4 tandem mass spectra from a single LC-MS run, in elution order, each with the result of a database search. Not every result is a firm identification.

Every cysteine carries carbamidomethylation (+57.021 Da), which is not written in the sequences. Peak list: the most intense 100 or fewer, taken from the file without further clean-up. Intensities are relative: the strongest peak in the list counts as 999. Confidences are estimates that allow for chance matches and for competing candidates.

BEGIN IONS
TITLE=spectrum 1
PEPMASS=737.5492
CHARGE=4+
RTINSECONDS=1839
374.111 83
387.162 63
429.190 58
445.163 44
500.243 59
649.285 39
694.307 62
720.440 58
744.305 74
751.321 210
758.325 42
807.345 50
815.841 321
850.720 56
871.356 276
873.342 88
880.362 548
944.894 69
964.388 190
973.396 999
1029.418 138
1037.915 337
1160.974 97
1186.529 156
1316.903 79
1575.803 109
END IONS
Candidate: LADEAEDEEGEEEDAEHEEEEEKEK
Confidence: probable
Theoretical neutral mass: 2946.1534 Da; Intensity explained: 81%; Residues the ladder does not order: L1-A5, E6-D7, D14-E16, H17-K25
What each peak is: y9 1186.529; y12(2+) 751.321; y13(2+) 815.841; y14(2+) 880.362; y15(2+) 944.894; y16(2+) 973.396; y17(2+) 1037.915; b5 500.243; b7 744.305; b8 873.342; y10-18(2+) 649.285; y14-18(2+) 871.356; y16-18(2+) 964.388; y17-17(2+) 1029.418

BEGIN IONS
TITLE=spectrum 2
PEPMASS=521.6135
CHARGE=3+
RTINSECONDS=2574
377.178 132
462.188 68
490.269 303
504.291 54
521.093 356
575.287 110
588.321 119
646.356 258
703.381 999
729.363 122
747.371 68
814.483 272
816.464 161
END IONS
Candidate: FQDALATLGGVLDSR
Confidence: probable
Theoretical neutral mass: 1561.8100 Da; Intensity explained: 71%; Residues the ladder does not order: F1-L5, A6-T7, G10-V11, D13-R15
What each peak is: y3 377.178; y4 490.269; y6 646.356; y7 703.381; y8 816.464; b5 575.287; b7 747.371; b7-18 729.363

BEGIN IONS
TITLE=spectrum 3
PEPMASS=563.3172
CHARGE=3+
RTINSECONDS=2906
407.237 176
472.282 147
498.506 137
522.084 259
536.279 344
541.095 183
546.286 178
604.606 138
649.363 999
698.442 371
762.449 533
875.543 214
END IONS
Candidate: NIAETGLNLLLEM(ox)LK
Confidence: probable
Theoretical neutral mass: 1686.9226 Da; Intensity explained: 66%; Residues the ladder does not order: N1-N8, M13-K15
What each peak is: y3 407.237; y4 536.279; y5 649.363; y6 762.449; y7 875.543; y4-64 472.282

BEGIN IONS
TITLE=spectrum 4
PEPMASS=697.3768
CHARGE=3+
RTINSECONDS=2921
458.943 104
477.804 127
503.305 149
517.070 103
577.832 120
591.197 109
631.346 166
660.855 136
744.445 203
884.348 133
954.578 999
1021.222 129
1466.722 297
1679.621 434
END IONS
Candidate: NFLTPETWFPIIQSQLR
Confidence: possible
What each peak is: y5 631.346; y6 744.445; y8 954.578

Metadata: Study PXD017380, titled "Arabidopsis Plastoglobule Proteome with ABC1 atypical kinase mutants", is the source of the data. The biological material was derived from Arabidopsis thaliana. Sample details: strain: Col-0; time: 2.5 weeks growth; medium: soil, 16 hour photoperiod. The digesting enzyme was trypsin. The measurements were made on Q Exactive.